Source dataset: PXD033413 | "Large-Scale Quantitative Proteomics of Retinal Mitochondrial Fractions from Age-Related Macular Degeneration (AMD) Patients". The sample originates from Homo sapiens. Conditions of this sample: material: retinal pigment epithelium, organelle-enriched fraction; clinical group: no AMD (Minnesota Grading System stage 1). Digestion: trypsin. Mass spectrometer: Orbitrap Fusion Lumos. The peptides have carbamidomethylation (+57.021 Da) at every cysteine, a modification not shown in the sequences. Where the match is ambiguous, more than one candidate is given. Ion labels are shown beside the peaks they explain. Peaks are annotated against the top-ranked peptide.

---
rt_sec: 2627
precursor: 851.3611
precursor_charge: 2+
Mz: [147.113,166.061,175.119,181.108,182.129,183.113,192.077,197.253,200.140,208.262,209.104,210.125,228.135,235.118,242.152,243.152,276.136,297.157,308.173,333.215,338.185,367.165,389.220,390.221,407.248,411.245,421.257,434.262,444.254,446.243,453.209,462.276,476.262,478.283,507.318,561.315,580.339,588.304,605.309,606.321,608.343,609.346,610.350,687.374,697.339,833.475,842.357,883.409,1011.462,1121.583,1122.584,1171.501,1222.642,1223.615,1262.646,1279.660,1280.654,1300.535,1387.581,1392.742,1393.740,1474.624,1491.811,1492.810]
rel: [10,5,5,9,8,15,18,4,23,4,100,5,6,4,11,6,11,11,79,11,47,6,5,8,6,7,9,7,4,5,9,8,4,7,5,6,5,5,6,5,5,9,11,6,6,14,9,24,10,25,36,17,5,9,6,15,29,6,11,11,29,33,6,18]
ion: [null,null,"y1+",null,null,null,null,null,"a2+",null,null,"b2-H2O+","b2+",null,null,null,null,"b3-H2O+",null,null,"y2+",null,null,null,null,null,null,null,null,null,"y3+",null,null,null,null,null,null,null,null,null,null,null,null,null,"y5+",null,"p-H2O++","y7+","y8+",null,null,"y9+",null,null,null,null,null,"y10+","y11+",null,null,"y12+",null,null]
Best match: QVSSECQGEMLDYR
Assignment confidence: firm, 99%
PTMs: only the fixed ones
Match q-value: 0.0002
Taxon: Homo sapiens
Residues whose order the peaks leave open: Q1-V2, G8-E9, M10-L11